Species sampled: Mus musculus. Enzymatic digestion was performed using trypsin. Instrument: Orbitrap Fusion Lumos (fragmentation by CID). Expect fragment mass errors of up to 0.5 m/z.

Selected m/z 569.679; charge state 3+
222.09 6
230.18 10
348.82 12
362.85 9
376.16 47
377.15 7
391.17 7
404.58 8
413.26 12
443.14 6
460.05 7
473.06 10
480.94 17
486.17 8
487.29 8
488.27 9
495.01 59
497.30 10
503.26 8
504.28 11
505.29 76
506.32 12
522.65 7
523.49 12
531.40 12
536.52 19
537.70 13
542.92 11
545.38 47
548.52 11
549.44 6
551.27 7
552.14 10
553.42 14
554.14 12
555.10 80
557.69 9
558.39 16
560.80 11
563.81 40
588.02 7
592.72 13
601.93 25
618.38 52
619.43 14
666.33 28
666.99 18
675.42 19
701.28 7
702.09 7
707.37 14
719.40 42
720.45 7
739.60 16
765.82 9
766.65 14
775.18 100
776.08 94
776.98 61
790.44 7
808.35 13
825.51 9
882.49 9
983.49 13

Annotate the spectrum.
[(222.09, "b(2)(2+)"), (362.85, "b(5)(2+)"), (376.16, "y(1)"), (377.15, "y(1) iso1"), (413.26, "b(6)(2+)"), (443.14, "b(2)"), (487.29, "y(2)-H2O"), (488.27, "y(2)-NH3"), (495.01, "b(7)(2+)"), (497.30, "b(3)-NH3"), (505.29, "y(2)"), (506.32, "y(2) iso1"), (545.38, "b(8)(2+)"), (563.81, "precursor-H2O(3+)"), (601.93, "b(9)(2+)"), (618.38, "y(3)"), (619.43, "y(3) iso1"), (666.33, "b(10)(2+)"), (702.09, "y(10)-H2O(2+)"), (719.40, "y(4)"), (720.45, "y(4) iso1"), (825.51, "b(6)"), (882.49, "y(5)"), (983.49, "y(6)")]

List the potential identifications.
(tmt)-GRAPLTYTLEK(tmt) - 99%

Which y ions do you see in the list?
y1, y2, y3, y4, y5 and y6.

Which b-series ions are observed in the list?
b2, b5, b6, b7, b8, b9 and b10.